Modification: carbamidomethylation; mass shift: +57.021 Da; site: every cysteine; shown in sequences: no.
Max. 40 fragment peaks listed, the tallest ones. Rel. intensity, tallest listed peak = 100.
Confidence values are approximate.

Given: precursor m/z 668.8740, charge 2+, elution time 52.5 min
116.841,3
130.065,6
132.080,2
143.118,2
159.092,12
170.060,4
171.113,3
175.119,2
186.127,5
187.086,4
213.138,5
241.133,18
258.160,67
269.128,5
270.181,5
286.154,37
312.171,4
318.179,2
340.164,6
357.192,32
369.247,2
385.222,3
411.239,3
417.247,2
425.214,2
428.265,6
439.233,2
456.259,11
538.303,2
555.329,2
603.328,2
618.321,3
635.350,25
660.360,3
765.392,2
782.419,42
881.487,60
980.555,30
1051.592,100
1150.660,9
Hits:
#1 WVAVVFPLSYR	confident, 99%
PTMs: none; Precursor error: -0.4 ppm; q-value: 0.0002; Neutral mass: 1335.733 Da; Stretches of unproven order: S9-Y10
Fragment ions:
internal-VA-CO	143.12
immonium W	159.09
internal-VA	171.11
y1	175.12
a2	258.16
internal-VAV	270.18
b2	286.15
y5^2+	318.18
b3	357.19
internal-VAVV	369.25
internal-AVVF	417.25
y3	425.21
a4	428.27
b4	456.26
y4	538.30
b5	555.33
y5-NH3	618.32
y5	635.35
precursor-NH3^2+	660.36
y6-NH3	765.39
y6	782.42
y7	881.49
y8	980.56
y9	1051.59
y10	1150.66

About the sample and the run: Fragment spectra were generated by HCD and measured on Orbitrap Fusion ETD. Source: synthetic peptides.